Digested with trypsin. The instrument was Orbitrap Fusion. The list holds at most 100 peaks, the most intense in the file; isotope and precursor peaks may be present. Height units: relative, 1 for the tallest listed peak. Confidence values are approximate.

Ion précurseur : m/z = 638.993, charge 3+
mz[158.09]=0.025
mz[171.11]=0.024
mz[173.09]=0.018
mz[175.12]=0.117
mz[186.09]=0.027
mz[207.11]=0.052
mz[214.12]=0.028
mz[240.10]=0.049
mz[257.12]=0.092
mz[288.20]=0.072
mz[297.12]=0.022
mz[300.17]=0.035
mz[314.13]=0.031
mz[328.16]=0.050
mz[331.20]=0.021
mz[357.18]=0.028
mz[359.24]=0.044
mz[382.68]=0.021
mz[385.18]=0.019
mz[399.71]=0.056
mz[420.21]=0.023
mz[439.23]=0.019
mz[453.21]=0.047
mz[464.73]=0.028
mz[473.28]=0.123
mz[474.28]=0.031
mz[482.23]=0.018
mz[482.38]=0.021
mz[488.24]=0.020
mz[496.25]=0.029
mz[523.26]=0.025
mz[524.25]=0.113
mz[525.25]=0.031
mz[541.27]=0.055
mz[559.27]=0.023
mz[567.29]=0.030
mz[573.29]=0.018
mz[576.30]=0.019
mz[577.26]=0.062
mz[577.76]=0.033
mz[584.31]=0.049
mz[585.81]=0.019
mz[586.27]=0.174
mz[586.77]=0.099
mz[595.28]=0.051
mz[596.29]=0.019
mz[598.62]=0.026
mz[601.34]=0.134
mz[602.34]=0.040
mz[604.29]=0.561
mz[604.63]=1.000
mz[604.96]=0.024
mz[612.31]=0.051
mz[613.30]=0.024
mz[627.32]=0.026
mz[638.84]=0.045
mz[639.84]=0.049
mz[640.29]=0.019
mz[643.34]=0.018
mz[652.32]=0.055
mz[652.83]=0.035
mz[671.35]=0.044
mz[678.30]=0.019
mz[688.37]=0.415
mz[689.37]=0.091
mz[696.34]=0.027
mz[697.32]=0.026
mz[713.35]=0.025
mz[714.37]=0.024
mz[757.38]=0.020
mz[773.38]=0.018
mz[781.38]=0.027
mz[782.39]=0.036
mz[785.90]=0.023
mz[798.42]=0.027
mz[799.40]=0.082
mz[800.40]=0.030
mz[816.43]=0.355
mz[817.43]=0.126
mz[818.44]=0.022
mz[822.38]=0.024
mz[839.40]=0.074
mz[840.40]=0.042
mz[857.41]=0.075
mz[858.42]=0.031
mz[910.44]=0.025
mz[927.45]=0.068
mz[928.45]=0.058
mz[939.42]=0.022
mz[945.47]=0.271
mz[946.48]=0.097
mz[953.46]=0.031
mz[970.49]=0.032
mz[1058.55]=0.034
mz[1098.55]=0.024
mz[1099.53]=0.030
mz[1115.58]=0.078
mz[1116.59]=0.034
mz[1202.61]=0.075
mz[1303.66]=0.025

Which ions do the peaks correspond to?
175.12 y1; 288.20 y2; 359.24 y3; 473.28 y4; 601.34 y5; 688.37 y6; 816.43 y7; 945.47 y8; 1058.55 y9; 1115.58 y10; 1202.61 y11; 1303.66 y12; 257.12 b3; 328.16 b4; 385.18 b5; 541.27 b7; 612.31 b8; 713.35 b9; 857.41 b11; 970.49 b12; 1099.53 b13; 158.09 y1-NH3; 584.31 y5-NH3; 671.35 y6-NH3; 798.42 y7-H2O; 799.40 y7-NH3; 399.71 y7-H2O^2+; 927.45 y8-H2O; 464.73 y8-NH3^2+; 1098.55 y10-NH3; 757.38 y15-NH3^2+; 785.90 y16-NH3^2+; 240.10 b3-NH3; 523.26 b7-H2O; 524.25 b7-NH3; 595.28 b8-NH3; 839.40 b11-H2O; 953.46 b12-NH3; 300.17 a4; 171.11 int(VA); 173.09 int(AT); 186.09 int(AN); 214.12 int(GGV); 474.28 y4 13C; 525.25 b7-NH3 13C; 596.29 b8-NH3 13C; 689.37 y6 13C; 817.43 y7 13C; 818.44 y7 13C2; 840.40 b11-H2O 13C; 858.42 b11 13C; 946.48 y8 13C; 1116.59 y10 13C

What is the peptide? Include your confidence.
AANAGGVATSGLEQSQNALR
Reliability: high, 99%

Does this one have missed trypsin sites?
The peptide contains none.